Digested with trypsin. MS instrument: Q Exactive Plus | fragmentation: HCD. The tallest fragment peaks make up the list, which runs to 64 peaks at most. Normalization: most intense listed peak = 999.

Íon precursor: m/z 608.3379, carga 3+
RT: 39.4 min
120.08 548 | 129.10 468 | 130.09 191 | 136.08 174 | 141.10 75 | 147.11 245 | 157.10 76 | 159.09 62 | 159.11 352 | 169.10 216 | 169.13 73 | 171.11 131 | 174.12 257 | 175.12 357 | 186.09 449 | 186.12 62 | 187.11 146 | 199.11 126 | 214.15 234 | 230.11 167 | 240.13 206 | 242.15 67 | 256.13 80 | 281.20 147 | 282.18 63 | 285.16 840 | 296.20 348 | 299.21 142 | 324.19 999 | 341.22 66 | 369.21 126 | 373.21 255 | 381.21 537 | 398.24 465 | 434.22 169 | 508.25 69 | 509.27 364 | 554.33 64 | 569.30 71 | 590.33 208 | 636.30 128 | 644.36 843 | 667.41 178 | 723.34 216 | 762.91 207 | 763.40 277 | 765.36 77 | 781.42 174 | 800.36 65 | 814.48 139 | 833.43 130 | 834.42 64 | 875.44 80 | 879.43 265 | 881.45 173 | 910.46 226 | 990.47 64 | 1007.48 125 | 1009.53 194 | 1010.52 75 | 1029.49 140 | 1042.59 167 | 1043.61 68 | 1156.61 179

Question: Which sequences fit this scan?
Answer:
- KGLPTGLFVEHPLTGEK (99%)

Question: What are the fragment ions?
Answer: 147.11 is y1, 434.22 is y4, 644.36 is y6, 781.42 is y7, 910.46 is y8, 1009.53 is y9, 1156.61 is y10, 762.91 is y14^2, 186.12 is b2, 299.21 is b3, 554.33 is b6, 667.41 is b7, 814.48 is b8, 1042.59 is b10, 590.33 is b11^2, 129.10 is y1-H2O, 130.09 is y1-NH3, 763.40 is y7-H2O, 169.10 is b2-NH3, 281.20 is b3-H2O, 282.18 is b3-NH3, 141.10 is b3-H2O^2, 256.13 is int PTG, 369.21 is int GLPT, 120.08 is imm(F)